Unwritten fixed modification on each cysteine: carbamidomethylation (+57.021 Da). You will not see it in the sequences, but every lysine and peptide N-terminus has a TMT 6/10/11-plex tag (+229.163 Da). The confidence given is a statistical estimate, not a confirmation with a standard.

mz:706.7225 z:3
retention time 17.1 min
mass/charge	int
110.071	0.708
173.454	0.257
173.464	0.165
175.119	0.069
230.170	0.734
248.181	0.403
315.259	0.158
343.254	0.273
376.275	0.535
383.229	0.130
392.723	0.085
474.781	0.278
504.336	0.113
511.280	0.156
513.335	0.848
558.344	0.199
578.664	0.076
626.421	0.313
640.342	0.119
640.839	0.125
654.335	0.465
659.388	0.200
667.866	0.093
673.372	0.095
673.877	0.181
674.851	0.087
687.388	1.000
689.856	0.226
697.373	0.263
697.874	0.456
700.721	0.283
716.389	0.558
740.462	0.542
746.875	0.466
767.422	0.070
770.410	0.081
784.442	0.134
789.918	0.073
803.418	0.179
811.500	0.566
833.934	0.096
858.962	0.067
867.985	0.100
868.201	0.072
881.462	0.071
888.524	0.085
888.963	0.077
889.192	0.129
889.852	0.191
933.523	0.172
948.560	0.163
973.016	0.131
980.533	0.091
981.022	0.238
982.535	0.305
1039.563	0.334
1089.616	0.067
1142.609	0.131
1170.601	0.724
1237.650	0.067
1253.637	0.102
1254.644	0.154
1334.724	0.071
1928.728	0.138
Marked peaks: 376.28 = y1; 513.34 = y2; 626.42 = y3; 740.46 = y4; 811.50 = y5; 948.56 = y6; 474.78 = y6++; 1334.72 = y10; 667.87 = y10++; 716.39 = y11++; 343.25 = b1; 558.34 = b3; 687.39 = b4; 784.44 = b5; 982.54 = b7; 1039.56 = b8; 1170.60 = b9; 654.34 = b10++; 689.86 = b11++; 746.88 = b12++; 803.42 = b13++; 767.42 = b5-NH3; 315.26 = a1; 1142.61 = a9; 700.72 = parent-H2O+++; 110.07 = imm(H); 230.17 = whole tag
Top candidate: ITNEPPTGMHANLHK
P(correct): 0.99
Modifications: only the fixed ones; Error: -0.0 ppm; Intensity explained: 67%; Bond coverage: 12 of 14; Order taken from the database: T2-N3, P6-T7

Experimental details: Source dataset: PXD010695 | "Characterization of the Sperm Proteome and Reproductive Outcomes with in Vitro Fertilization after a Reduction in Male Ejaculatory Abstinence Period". The specimen is from Homo sapiens. Experimental condition: material: sperm from semen; clinical group: normal. Digestion of the proteins employed trypsin. The peptide ions were fragmented by HCD; the mass spectrometer was Orbitrap Fusion.